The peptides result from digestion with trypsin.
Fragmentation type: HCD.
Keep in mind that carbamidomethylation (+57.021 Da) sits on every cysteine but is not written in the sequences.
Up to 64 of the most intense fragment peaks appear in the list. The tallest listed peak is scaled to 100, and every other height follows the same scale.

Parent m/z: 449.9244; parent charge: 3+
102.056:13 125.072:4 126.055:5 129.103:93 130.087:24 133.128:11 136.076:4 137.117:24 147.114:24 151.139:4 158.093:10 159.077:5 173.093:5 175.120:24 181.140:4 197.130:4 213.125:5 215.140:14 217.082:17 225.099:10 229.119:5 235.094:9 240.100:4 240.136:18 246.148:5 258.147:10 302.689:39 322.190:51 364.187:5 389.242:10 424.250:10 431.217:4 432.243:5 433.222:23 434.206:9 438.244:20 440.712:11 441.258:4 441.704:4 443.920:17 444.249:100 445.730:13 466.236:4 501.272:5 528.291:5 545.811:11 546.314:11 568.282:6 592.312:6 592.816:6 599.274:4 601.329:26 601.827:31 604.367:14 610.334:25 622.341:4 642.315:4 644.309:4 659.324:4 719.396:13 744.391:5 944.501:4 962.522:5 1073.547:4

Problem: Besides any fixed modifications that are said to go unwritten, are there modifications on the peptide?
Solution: None to report.

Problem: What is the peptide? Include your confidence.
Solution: KEKDKDSKLEK
Probability: 0.99
Next best: none

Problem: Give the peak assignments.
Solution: {"Imm-E": 102.056, "y1-H2O": 129.103, "y1-NH3": 130.087, "y1": 147.114, "b2-H2O": 240.136, "b2": 258.147, "y5++": 302.689, "b6-NH3++": 364.187, "y3": 389.242, "y7++": 424.250, "parent-H2O+++": 443.920, "parent-NH3+++": 444.249, "b4": 501.272, "b9-NH3++": 528.291, "y9++": 545.811, "y9++ iso1": 546.314, "b10-NH3++": 592.816, "b10++": 601.329, "b10++ iso1": 601.827, "y5": 604.367, "y10++": 610.334, "y6": 719.396, "b6": 744.391, "y8-H2O": 944.501, "y8": 962.522}